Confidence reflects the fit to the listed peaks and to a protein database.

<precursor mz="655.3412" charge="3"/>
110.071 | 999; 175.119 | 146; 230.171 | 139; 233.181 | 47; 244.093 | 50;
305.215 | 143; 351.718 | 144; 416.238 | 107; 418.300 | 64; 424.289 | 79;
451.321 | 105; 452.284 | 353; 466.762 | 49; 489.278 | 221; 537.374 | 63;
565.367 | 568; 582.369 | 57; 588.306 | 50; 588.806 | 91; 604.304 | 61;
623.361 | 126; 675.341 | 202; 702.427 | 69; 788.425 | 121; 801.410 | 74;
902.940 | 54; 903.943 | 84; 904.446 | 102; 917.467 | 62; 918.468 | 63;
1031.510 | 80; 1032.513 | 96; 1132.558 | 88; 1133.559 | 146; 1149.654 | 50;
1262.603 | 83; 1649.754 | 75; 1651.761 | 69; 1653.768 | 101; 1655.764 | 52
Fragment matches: 175.119 y1 +R | 489.278 y4 +QVS | 604.304 y5 +D | 675.341 y6 +A | 788.425 y7 +I | 917.467 y8 +E | 1032.513 y9 +N(+0.98) | 1133.559 y10 +T | 1262.603 y11 +E | 452.284 b1 +(+304.21)-F | 565.367 b2 +L | 702.427 b3 +H | 351.718 b3++ | 416.238 b4++ +E | 466.762 b5++ +T | 588.806 b7++ +N(+0.98)E | 424.289 a1 | 537.374 a2 | 244.093 int(DQ) | 110.071 imm H | 305.215 intact tag | 918.468 y8 isotope
Candidates, best first:
* (+304.21)-FLHETN(+0.98)EIADQVSR 0.85
* (+304.21)-FLHETNEIADQVSR via the M+1 peak 0.10
Deamidation and a 13C precursor both add about 1 Da.
PTMs: a TMTpro tag on the N-terminus and deamidation on N6; Monoisotopic mass: 1962.9972 Da; Bond coverage: 11 of 13; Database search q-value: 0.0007; Measured neutral mass: 1963.002 Da

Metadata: organism=Homo sapiens. Protein cleavage by trypsin. MS/MS fragmentation: HCD.